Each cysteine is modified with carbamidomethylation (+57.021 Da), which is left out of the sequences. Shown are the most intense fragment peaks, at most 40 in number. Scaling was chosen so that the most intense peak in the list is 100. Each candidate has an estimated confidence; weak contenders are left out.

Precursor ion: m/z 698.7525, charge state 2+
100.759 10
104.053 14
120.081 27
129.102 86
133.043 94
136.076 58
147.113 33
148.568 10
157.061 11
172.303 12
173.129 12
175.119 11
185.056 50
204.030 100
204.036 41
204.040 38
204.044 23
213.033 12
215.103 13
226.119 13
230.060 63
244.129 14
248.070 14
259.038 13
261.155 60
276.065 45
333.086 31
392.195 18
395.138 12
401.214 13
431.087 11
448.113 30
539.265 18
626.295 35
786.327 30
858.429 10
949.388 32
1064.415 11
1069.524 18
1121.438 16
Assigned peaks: a1+ 133.043; y1-H2O+ 129.102; y2+ 261.155; imm Y 136.076; b2+ 276.065; y5+ 626.295; y1+ 147.113; y7+ 949.388; b3+ 333.086; b4+ 448.113; y6+ 786.327; imm F 120.081; y3+ 392.195; y4+ 539.265; y9+ 1121.438; a2+ 248.070; y2-NH3+ 244.129; imm M 104.053; internal CSF 395.138; y8+ 1064.415
Best match: CDGDYCSFMNK
Confidence in the match: secure
Molecular formula: C56H81N15O21S3
Theoretical neutral mass: 1395.4894 Da
Error: +0.8 ppm
Order not fixed by the main ion series: C1-D2

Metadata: Enzymatic digestion was performed using trypsin. Instrument used: Q Exactive.